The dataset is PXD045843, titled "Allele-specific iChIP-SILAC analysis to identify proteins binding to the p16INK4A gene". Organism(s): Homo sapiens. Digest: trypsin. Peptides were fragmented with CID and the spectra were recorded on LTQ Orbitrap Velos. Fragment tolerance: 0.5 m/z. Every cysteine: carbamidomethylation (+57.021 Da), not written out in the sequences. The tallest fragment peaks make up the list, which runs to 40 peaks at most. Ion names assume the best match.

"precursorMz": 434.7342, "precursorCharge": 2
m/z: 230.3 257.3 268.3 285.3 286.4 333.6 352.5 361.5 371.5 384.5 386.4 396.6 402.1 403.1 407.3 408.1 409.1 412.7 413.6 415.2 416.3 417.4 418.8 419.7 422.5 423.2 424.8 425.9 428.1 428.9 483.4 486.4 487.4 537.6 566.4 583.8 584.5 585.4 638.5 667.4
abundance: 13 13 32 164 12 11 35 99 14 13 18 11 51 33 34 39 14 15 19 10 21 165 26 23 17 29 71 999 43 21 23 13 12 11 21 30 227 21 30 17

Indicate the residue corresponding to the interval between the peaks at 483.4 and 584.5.
A residue mass of 101.0, that of threonine (T), matches the observed gap of 101.1.

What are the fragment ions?
483.4 y(5), 584.5 y(6), 361.5 y(7)++, 285.3 b(2), 566.4 y(6)-H2O, 425.9 p-H2O++, 585.4 y(6) M+1

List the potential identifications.
FHTVSGSK(+6)
Probability correct: 98%

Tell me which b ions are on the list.
b2.

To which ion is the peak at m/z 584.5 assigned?
The peak at m/z 584.5 is y(6): the last 6 residues (TVSGSK), charge 1+.

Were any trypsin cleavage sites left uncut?
No, none.